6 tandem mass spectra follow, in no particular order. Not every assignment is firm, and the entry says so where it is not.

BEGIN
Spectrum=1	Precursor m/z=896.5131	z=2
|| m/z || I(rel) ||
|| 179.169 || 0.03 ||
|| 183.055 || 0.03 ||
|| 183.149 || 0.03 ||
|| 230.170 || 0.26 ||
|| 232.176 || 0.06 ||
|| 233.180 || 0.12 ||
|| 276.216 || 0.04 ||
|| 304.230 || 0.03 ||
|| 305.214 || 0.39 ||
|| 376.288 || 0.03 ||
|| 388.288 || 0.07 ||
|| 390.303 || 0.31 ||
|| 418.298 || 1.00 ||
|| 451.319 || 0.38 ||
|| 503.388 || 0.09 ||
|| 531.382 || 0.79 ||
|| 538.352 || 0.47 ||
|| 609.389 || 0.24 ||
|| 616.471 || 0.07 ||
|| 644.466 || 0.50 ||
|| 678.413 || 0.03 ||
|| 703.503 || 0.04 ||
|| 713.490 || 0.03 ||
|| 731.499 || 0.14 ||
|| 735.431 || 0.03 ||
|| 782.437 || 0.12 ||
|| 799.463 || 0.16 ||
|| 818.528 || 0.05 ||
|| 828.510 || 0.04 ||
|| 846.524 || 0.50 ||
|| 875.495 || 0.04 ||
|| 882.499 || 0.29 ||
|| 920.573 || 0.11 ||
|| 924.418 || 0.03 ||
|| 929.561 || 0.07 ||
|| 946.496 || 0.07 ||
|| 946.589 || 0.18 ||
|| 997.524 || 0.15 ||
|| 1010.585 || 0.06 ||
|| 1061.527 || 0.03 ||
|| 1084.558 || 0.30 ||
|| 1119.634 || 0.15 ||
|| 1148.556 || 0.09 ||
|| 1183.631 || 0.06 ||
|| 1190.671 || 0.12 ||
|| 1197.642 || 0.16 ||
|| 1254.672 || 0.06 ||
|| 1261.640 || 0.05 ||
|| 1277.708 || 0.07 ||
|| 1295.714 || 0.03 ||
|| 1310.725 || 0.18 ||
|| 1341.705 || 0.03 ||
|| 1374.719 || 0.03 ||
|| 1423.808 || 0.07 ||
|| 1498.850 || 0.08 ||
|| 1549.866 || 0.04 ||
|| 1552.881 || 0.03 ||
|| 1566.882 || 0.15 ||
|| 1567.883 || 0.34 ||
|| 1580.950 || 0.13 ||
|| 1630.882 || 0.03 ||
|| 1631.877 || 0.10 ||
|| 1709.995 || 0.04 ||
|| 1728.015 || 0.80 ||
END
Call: [TMTpro]-LLLSDM[Oxidation]W[Trp->Kynurenin]ASK[TMTpro] (90%)
Matched intensity: 71%
Neutral mass: 1791.012 Da
What each peak is:
- 451.319: y(1)
- 538.352: y(2)
- 609.389: y(3)
- 799.463: y(4)
- 946.496: y(5)
- 1061.527: y(6)
- 1148.556: y(7)
- 1261.640: y(8)
- 1374.719: y(9)
- 418.298: b(1)
- 531.382: b(2)
- 644.466: b(3)
- 731.499: b(4)
- 846.524: b(5)
- 1183.631: b(7)
- 1254.672: b(8)
- 1341.705: b(9)
- 782.437: y(4)-NH3
- 882.499: y(5)-CH4SO
- 997.524: y(6)-CH4SO
- 1084.558: y(7)-CH4SO
- 1197.642: y(8)-CH4SO
- 1310.725: y(9)-CH4SO
- 713.490: b(4)-H2O
- 828.510: b(5)-H2O
- 929.561: b(6)-CH4SO
- 1119.634: b(7)-CH4SO
- 1190.671: b(8)-CH4SO
- 1277.708: b(9)-CH4SO
- 390.303: a(1)
- 503.388: a(2)
- 616.471: a(3)
- 703.503: a(4)
- 818.528: a(5)
- 305.214: cleaved tag

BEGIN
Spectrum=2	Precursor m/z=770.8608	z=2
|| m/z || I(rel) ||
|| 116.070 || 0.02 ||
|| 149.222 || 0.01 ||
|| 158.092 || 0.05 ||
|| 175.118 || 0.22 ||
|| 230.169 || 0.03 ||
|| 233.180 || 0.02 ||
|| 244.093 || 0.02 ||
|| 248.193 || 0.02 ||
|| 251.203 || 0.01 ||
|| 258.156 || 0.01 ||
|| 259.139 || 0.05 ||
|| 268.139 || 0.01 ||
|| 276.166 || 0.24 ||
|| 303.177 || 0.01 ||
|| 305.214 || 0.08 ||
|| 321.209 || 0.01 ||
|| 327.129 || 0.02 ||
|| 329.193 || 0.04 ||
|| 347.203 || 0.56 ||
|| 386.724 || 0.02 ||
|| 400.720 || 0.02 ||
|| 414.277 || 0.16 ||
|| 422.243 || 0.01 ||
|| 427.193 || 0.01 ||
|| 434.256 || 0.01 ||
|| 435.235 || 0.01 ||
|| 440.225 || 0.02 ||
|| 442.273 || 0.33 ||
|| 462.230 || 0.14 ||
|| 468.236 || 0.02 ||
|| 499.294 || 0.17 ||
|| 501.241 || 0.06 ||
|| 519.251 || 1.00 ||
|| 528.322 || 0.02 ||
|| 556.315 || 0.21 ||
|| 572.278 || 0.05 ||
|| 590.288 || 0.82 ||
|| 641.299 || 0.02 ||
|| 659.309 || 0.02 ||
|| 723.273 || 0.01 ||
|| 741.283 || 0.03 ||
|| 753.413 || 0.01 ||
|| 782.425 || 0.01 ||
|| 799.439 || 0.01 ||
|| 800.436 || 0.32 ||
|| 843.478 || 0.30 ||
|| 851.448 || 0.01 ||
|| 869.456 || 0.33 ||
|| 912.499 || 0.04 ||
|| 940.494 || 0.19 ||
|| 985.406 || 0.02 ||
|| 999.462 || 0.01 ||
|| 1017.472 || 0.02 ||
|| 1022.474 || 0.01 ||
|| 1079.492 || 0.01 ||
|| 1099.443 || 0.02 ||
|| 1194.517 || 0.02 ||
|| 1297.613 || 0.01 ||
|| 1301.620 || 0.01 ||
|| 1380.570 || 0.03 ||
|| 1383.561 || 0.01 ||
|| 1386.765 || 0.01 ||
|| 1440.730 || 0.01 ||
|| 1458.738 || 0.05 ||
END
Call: [+304.2071]-HGGPFC[+47.9847]AGDATR (40%)
Neutral mass: 1539.707 Da
What each peak is:
- 175.118: y(1)
- 276.166: y(2)
- 347.203: y(3)
- 462.230: y(4)
- 519.251: y(5)
- 590.288: y(6)
- 741.283: y(7)
- 985.406: y(9)
- 1099.443: y(11)
- 442.273: b(1)
- 499.294: b(2)
- 556.315: b(3)
- 800.436: b(5)
- 1022.474: b(7)
- 1079.492: b(8)
- 1194.517: b(9)
- 158.092: y(1)-NH3
- 258.156: y(2)-H2O
- 259.139: y(2)-NH3
- 329.193: y(3)-H2O
- 501.241: y(5)-H2O
- 572.278: y(6)-H2O
- 723.273: y(7)-H2O
- 782.425: b(5)-H2O
- 414.277: a(1)
- 528.322: a(3)
- 244.093: int. AGD
- 305.214: cleaved tag

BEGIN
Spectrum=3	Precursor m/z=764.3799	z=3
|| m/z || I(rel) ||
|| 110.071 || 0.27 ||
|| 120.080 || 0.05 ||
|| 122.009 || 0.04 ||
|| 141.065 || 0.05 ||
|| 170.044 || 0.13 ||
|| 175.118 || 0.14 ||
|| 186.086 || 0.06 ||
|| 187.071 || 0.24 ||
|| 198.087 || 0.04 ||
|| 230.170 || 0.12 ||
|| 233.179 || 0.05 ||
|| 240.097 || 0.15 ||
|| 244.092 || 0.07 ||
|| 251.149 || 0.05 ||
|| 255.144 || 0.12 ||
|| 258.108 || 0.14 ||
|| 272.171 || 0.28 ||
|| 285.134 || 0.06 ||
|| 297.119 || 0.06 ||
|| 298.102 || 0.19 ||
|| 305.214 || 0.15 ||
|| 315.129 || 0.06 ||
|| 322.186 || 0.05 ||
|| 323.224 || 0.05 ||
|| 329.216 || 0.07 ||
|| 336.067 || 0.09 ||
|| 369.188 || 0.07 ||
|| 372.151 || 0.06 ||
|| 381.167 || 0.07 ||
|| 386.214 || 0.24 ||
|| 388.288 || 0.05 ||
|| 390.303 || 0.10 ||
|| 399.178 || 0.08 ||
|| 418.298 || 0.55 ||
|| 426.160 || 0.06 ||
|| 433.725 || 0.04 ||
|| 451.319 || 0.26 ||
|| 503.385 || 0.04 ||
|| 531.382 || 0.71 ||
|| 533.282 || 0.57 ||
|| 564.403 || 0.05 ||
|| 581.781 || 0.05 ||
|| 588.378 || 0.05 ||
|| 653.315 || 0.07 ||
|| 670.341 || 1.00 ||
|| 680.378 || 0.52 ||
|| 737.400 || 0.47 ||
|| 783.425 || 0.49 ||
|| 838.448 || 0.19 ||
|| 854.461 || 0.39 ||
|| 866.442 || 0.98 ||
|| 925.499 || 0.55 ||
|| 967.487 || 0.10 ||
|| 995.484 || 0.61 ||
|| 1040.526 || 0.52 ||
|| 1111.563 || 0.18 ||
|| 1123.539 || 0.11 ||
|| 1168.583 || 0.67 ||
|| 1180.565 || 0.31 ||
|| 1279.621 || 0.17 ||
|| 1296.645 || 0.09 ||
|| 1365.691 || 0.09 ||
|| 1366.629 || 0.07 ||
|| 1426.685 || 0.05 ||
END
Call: [+304.2071]-LLC[+45.9877]GEEQGADAALHFNPR (90%)
Neutral mass: 2290.118 Da
What each peak is:
- 175.118: y(1)
- 272.171: y(2)
- 386.214: y(3)
- 533.282: y(4)
- 670.341: y(5)
- 783.425: y(6)
- 854.461: y(7)
- 925.499: y(8)
- 1040.526: y(9)
- 1111.563: y(10)
- 1168.583: y(11)
- 1296.645: y(12)
- 418.298: b(1)
- 531.382: b(2)
- 680.378: b(3)
- 737.400: b(4)
- 866.442: b(5)
- 995.484: b(6)
- 1123.539: b(7)
- 1180.565: b(8)
- 1366.629: b(10)
- 255.144: y(2)-NH3
- 369.188: y(3)-NH3
- 653.315: y(5)-NH3
- 1279.621: y(12)-NH3
- 390.303: a(1)
- 503.385: a(2)
- 838.448: a(5)
- 967.487: a(6)
- 186.086: int. QG
- 187.071: int. GE
- 240.097: int. EQ-H2O
- 244.092: int. GAD
- 251.149: int. LH
- 258.108: int. EQ
- 285.134: int. HF
- 297.119: int. EQG-H2O
- 315.129: int. EQG
- 322.186: int. ALH
- 336.067: int. C[+45.9877]GE
- 372.151: int. QGAD
- 399.178: int. HFN
- 110.071: imm H
- 120.080: imm F
- 305.214: cleaved tag

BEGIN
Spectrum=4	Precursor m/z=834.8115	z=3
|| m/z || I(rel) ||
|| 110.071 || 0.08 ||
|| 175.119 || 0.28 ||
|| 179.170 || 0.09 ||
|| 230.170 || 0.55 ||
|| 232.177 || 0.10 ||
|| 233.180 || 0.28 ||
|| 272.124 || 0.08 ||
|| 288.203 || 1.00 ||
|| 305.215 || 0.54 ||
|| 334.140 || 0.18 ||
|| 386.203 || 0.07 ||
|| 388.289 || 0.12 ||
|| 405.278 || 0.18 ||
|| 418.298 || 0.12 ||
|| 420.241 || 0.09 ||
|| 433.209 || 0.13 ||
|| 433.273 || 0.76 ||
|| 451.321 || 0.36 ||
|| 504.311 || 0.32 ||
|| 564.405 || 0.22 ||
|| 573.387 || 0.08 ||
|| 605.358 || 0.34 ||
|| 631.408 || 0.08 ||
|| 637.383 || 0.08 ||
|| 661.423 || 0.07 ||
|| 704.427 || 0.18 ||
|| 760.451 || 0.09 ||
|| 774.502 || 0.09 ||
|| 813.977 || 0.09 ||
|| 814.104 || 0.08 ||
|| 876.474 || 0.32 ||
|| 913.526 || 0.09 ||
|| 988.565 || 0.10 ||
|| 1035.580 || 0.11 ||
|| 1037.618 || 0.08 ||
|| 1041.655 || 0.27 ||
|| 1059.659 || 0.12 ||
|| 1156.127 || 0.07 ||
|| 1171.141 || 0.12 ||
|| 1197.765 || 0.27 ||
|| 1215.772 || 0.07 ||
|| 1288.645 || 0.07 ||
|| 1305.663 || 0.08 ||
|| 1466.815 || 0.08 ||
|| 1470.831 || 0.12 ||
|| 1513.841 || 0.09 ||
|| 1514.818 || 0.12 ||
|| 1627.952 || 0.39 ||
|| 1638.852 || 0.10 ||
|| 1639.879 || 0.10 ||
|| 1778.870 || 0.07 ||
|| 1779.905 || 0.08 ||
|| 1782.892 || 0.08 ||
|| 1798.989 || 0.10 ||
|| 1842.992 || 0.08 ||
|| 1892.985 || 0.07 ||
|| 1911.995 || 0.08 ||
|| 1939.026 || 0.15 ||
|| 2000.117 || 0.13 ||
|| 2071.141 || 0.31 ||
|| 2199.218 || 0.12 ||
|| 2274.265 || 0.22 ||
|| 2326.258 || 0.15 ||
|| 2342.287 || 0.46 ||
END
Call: [TMTpro]-QATVGDVNTDRPGLLD[Dehydrated]LK[TMTpro] (90%)
Matched intensity: 40%
Neutral mass: 2501.413 Da
What each peak is:
- 451.321: y(1)
- 564.405: y(2)
- 661.423: y(3)
- 774.502: y(4)
- 1041.655: y(7)
- 1197.765: y(8)
- 813.977: y(12)^2+
- 1798.989: y(14)
- 1035.580: y(17)^2+
- 433.273: b(1)
- 504.311: b(2)
- 605.358: b(3)
- 704.427: b(4)
- 876.474: b(6)
- 1305.663: b(10)
- 1939.026: b(16)
- 1288.645: b(10)-NH3
- 405.278: a(1)
- 272.124: int. VGD
- 305.215: cleaved tag

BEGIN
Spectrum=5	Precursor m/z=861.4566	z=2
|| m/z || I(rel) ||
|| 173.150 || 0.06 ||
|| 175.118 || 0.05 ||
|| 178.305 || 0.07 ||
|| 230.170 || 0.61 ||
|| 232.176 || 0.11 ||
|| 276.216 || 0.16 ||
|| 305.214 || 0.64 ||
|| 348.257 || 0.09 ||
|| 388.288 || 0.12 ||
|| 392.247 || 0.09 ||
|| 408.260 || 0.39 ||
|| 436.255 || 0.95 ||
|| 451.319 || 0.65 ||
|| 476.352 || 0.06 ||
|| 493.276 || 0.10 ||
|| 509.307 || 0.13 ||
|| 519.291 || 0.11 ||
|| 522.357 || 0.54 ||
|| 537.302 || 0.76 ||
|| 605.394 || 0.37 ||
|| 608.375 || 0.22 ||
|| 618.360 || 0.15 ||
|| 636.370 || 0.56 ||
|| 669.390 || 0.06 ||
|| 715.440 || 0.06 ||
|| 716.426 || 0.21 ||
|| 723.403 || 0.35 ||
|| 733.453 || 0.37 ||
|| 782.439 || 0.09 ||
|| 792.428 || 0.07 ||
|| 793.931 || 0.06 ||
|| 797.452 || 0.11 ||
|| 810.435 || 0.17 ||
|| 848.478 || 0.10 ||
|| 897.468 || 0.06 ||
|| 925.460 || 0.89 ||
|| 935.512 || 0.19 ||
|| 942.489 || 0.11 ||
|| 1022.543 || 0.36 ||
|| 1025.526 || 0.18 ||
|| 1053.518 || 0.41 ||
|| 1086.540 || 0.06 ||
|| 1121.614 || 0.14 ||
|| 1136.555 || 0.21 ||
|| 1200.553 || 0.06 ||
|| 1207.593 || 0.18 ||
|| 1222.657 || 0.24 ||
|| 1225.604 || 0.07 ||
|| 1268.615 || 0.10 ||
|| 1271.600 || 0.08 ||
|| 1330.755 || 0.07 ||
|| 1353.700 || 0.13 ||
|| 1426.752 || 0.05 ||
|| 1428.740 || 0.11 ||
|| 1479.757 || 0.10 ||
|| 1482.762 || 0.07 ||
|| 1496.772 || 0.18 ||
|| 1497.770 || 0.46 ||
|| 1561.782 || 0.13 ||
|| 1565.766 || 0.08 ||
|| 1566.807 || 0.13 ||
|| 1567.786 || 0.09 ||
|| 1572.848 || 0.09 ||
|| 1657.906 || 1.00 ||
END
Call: [TMTpro]-MTVSSDQM[Oxidation]AK[TMTpro] (99%)
Matched intensity: 67%
Neutral mass: 1720.899 Da
What each peak is:
- 451.319: y(1)
- 522.357: y(2)
- 669.390: y(3)
- 797.452: y(4)
- 1086.540: y(7)
- 436.255: b(1)
- 537.302: b(2)
- 636.370: b(3)
- 723.403: b(4)
- 810.435: b(5)
- 925.460: b(6)
- 1053.518: b(7)
- 1200.553: b(8)
- 1271.600: b(9)
- 605.394: y(3)-CH4SO
- 733.453: y(4)-CH4SO
- 848.478: y(5)-CH4SO
- 935.512: y(6)-CH4SO
- 1022.543: y(7)-CH4SO
- 1121.614: y(8)-CH4SO
- 1222.657: y(9)-CH4SO
- 519.291: b(2)-H2O
- 618.360: b(3)-H2O
- 792.428: b(5)-H2O
- 1136.555: b(8)-CH4SO
- 1207.593: b(9)-CH4SO
- 408.260: a(1)
- 509.307: a(2)
- 608.375: a(3)
- 782.439: a(5)
- 897.468: a(6)
- 1025.526: a(7)
- 305.214: cleaved tag

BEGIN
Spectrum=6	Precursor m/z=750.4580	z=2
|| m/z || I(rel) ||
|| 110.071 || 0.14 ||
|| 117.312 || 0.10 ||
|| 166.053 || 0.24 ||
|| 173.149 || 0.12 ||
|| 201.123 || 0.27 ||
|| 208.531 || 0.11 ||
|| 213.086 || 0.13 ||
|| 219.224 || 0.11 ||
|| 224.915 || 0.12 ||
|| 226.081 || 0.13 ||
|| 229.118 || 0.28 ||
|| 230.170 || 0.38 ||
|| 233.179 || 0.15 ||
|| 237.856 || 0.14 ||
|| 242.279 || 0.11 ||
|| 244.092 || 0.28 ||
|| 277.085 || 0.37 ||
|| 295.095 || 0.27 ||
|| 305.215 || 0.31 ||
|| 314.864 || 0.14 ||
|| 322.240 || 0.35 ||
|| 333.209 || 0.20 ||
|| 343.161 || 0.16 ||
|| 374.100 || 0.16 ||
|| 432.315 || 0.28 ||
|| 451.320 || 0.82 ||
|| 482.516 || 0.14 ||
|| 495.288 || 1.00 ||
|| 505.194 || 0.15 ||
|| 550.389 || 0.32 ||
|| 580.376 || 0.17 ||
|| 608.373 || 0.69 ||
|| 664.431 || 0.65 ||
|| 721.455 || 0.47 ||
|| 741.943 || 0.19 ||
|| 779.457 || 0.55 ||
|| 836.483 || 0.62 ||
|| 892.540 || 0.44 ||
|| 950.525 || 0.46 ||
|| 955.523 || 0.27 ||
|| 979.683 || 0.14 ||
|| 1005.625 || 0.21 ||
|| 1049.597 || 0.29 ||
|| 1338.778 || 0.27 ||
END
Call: [TMTpro]-W[Trp->Kynurenin]LLDNVK[TMTpro] (90%)
Matched intensity: 61%
Neutral mass: 1498.901 Da
What each peak is:
- 451.320: y(1)
- 550.389: y(2)
- 664.431: y(3)
- 779.457: y(4)
- 892.540: y(5)
- 1005.625: y(6)
- 495.288: b(1)
- 608.373: b(2)
- 721.455: b(3)
- 836.483: b(4)
- 950.525: b(5)
- 1049.597: b(6)
- 580.376: a(2)
- 741.943: precursor-NH3^2+
- 201.123: int. LD-CO
- 229.118: int. LD
- 343.161: int. LDN
- 305.215: cleaved tag

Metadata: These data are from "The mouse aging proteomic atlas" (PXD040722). This sample is of Mus musculus origin. The proteins underwent trypsin digestion. The spectra were recorded on Orbitrap Fusion Lumos.